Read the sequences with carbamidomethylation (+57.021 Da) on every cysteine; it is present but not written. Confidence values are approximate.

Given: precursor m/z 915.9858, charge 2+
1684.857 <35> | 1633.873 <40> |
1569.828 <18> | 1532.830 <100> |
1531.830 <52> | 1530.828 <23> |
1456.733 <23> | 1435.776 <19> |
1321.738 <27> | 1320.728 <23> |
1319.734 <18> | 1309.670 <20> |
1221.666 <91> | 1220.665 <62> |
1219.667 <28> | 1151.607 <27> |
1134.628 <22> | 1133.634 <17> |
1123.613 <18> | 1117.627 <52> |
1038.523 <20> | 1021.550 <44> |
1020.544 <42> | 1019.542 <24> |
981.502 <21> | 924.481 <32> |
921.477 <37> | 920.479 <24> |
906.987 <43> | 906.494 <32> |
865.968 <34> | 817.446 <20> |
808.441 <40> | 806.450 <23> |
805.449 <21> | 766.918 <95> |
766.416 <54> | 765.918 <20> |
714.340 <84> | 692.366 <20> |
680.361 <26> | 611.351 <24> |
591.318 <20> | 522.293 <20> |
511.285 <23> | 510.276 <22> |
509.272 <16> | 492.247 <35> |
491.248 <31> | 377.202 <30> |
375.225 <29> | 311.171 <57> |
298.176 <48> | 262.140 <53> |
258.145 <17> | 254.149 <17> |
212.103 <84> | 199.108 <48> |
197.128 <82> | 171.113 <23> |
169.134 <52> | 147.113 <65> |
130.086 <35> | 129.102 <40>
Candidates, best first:
  LRDEAEPLGGLGTFLDK | very strong
Modifications: none
Molecular formula: C81H131N21O27
Calculated monoisotopic mass: 1829.9523 Da
Precursor error: +2.6 ppm
Residues the ladder does not order: L1-E6, P7-L8, G12-T13
Labelled peaks: 714.340 = b6; 147.113 = y1; 262.140 = y2; 1117.627 = y11; 906.987 = precursor-H2O(2+); 129.102 = y1-H2O; 1684.857 = b16; 130.086 = y1-NH3; 924.481 = b8; 375.225 = y3; 1151.607 = b11; 680.361 = y6; 1456.733 = b14; 981.502 = b9; 1038.523 = b10; 522.293 = y4; 1309.670 = b13; 1569.828 = b15; 1123.613 = a11

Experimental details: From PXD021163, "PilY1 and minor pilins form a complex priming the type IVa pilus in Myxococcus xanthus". Species of origin: Myxococcus xanthus DK 1622. Conditions of this sample: strain: DK1622 derivative. Peptides were generated by digestion with trypsin. Acquisition instrument: Q Exactive.